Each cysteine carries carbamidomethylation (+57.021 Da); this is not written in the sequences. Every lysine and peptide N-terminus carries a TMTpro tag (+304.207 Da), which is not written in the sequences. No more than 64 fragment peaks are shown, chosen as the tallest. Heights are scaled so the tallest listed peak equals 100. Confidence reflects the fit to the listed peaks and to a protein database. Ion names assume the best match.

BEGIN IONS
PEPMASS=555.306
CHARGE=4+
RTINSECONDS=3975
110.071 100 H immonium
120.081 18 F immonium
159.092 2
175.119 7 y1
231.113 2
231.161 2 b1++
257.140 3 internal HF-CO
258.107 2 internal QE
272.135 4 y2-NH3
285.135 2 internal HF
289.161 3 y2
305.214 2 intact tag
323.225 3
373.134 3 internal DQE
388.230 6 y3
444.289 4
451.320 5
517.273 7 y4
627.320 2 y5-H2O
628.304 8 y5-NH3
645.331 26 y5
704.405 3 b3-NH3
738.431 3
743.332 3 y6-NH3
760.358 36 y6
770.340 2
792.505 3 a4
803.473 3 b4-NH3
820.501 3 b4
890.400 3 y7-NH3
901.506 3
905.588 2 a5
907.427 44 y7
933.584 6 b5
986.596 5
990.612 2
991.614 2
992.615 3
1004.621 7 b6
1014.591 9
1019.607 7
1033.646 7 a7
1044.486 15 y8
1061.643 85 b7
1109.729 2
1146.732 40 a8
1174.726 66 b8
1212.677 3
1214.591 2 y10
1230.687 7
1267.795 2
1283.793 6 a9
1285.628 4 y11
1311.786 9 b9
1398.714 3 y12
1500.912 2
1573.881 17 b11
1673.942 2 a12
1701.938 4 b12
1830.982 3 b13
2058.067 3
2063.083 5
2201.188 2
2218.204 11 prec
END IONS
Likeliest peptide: RPYVIAGLHFDQEVNR [99%]
Mods: only the fixed ones; Monoisotopic mass: 2217.1979 Da; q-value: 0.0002; Taxon: Rattus norvegicus; Neutral mass: 2217.195 Da

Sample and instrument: Derived from Rattus norvegicus. Sample conditions: material: hippocampus; time: young adult (8 weeks old at start); tmt mix: ethanol gavage and water gavage rats; fraction: 8. Protein digestion was performed with trypsin. The peptides were measured on Q Exactive HF.